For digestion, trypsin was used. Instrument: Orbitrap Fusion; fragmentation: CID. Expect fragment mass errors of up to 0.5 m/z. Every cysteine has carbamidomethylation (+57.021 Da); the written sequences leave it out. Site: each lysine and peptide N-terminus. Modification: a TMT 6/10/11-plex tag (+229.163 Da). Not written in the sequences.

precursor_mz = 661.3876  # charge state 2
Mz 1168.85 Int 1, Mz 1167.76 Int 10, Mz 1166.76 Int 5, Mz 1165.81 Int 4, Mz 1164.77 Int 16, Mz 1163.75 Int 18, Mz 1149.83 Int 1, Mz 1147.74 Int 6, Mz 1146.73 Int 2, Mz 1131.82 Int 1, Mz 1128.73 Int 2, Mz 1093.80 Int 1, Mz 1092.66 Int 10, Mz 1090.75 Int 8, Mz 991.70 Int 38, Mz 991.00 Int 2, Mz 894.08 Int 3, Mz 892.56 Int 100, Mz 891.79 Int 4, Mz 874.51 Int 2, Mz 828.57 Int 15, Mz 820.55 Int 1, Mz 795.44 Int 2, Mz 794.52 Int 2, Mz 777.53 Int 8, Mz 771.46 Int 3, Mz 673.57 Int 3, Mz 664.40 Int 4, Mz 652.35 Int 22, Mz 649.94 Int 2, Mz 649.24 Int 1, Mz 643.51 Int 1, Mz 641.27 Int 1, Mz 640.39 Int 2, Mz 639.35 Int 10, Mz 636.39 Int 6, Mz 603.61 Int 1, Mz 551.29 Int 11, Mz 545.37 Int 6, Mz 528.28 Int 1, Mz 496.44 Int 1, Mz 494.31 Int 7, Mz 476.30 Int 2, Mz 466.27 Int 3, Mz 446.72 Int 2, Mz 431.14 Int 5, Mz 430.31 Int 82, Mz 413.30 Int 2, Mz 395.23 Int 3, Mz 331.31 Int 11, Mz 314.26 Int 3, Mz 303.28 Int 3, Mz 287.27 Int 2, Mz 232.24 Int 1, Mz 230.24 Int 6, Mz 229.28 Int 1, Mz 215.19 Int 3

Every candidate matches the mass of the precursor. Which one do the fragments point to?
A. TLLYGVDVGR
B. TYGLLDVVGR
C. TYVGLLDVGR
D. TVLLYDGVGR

The peptide is TYGLLDVVGR (B).

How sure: 0.99
Peaks accounted for:
* 232.24 = y2
* 430.31 = y4
* 545.37 = y5
* 771.46 = y7
* 828.57 = y8
* 991.70 = y9
* 494.31 = b2
* 551.29 = b3
* 664.40 = b4
* 777.53 = b5
* 892.56 = b6
* 1090.75 = b8
* 1147.74 = b9
* 215.19 = y2-NH3
* 314.26 = y3-NH3
* 303.28 = a1
* 466.27 = a2
* 636.39 = a4
* 331.31 = y3 or b1
* 652.35 = precursor-H2O²⁺
* 431.14 = y4 iso1